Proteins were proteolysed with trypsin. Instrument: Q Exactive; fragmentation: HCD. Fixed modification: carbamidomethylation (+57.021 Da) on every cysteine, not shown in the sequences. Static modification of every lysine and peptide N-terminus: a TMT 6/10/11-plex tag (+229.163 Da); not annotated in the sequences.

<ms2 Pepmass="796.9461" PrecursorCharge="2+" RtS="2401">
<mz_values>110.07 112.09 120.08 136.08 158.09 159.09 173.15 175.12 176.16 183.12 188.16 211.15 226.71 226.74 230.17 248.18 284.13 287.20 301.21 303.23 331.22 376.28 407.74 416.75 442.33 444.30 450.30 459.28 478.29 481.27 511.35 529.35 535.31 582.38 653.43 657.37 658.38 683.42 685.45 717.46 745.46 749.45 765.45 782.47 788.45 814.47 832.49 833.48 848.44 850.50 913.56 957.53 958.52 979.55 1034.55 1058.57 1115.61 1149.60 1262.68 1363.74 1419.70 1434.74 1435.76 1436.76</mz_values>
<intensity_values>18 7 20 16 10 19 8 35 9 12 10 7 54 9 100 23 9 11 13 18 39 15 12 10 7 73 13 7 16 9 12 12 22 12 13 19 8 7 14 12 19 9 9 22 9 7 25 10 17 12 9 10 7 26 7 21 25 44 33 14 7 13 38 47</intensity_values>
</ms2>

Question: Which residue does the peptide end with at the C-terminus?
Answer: R (arginine).

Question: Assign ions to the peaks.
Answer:
175.12: y1
444.30: y4
848.44: y8
481.27: y9^2
1058.57: y10
1115.61: y11
331.22: b1
478.29: b2
535.31: b3
745.46: b5
832.49: b6
1034.55: b8
1149.60: b9
1262.68: b10
158.09: y1-NH3
814.47: b6-H2O
303.23: a1
450.30: a2
717.46: a5
788.45: precursor-NH3^2
112.09: immonium R-NH3
120.08: immonium F
230.17: tag ion
833.48: b6+i

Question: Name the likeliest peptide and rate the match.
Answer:
1. TFGPISMADIVGR | near certain

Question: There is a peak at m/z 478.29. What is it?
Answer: What appears at m/z 478.29 is b2, namely the first 2 residues (TF), charge 1+.

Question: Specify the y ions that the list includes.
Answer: y1, y4, y8, y9, y10 and y11.

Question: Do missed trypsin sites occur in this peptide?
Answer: No, none.